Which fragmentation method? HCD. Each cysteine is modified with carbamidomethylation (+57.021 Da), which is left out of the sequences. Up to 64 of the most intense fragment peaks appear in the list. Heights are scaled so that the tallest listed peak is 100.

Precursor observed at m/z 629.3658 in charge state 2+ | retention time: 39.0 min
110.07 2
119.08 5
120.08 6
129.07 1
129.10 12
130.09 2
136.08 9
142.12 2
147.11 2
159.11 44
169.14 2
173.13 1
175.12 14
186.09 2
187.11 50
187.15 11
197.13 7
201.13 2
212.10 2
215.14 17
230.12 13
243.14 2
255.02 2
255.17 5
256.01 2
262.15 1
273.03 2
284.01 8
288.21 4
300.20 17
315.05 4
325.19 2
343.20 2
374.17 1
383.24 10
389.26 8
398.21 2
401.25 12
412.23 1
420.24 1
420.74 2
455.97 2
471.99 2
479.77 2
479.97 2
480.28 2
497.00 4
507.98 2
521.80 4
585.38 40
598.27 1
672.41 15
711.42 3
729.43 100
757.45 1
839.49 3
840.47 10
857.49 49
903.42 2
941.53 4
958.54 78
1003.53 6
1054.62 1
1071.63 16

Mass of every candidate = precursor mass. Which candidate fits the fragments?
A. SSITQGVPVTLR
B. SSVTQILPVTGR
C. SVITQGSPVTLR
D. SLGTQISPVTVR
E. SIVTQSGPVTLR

Pick C, SVITQGSPVTLR. How many b and y ions match? 4 for A, 1 for B, 13 for C, 2 for D and 11 for E.

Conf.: 99%
Fragment annotation:
159.11 → a2
169.14 → int(PV-CO)
173.13 → int(VT-CO)
175.12 → y1
186.09 → int(QG)
187.11 → b2
187.15 → int(IT-CO)
197.13 → int(PV)
201.13 → int(VT)
212.10 → int(TQ-H2O)
215.14 → int(IT)
230.12 → int(TQ)
288.21 → y2
300.20 → b3
325.19 → int(ITQ-H2O)
343.20 → int(ITQ)
374.17 → int(TQGS)
383.24 → b4-H2O
389.26 → y3
401.25 → b4
420.24 → y8-H2O^2
479.77 → y9^2
480.28 → y9^2 13C
585.38 → y5
672.41 → y6
711.42 → y7-H2O
729.43 → y7
839.49 → y8-H2O
840.47 → y8-NH3
857.49 → y8
958.54 → y9
1071.63 → y10